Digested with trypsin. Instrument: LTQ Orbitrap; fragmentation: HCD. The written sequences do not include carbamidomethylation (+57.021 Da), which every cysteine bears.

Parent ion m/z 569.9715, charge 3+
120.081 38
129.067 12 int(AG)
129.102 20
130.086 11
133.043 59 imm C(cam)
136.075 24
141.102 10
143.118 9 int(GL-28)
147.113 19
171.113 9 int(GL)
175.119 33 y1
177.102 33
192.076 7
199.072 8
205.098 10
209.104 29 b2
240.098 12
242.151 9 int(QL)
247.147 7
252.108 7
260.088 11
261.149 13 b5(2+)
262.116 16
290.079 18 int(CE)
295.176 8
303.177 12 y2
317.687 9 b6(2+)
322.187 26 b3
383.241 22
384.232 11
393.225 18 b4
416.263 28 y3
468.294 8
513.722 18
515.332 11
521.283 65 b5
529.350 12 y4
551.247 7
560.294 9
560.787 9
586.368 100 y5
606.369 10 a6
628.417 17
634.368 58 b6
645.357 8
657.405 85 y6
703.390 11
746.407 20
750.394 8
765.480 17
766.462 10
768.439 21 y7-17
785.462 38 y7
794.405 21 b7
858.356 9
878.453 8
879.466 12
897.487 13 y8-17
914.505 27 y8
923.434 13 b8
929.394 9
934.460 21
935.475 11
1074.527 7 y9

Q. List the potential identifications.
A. AHIAQLCEQAGLLQR (confidence 99%)

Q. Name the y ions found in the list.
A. y1, y2, y3, y4, y5, y6, y7, y8 and y9.

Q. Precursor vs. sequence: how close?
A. The computed m/z is 569.9702; the error is therefore +2.4 ppm.